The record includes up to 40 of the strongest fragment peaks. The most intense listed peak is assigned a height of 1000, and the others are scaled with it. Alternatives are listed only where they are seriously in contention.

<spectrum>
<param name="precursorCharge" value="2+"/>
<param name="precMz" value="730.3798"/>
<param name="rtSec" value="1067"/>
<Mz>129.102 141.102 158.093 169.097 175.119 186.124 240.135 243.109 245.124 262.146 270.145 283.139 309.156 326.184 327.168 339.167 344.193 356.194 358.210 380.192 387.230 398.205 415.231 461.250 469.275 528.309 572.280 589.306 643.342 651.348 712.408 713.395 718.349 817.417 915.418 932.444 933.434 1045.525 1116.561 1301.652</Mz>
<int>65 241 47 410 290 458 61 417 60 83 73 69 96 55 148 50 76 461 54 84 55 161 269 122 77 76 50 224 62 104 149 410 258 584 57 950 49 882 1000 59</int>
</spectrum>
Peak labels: 158.093 [y1-NH3] | 175.119 [y1] | 326.184 [b3-H2O] | 327.168 [b3-NH3] | 344.193 [b3] | 358.210 [int(TK(cam)A)] | 398.205 [b4-NH3] | 415.231 [b4] | 461.250 [y4] | 528.309 [b5] | 572.280 [y5-NH3] | 589.306 [y5] | 643.342 [b6] | 651.348 [y11²⁺] | 718.349 [y6] | 817.417 [y7] | 915.418 [y8-NH3] | 932.444 [y8] | 1045.525 [y9] | 1116.561 [y10]
Leading candidate: GTK(cam)AIDVEQGQTR
P(correct): 0.85
Formula: C59H102N20O23
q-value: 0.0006
Order taken from the database: G1-T2, G10-T12

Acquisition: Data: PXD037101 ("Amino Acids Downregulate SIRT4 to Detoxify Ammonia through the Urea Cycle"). Sample origin: Mus musculus. Recorded for this sample: material: liver; extract: carbamyl-lysine peptide immunoenrichment. Protease used: trypsin. Spectra were recorded on Orbitrap Fusion Lumos using HCD fragmentation.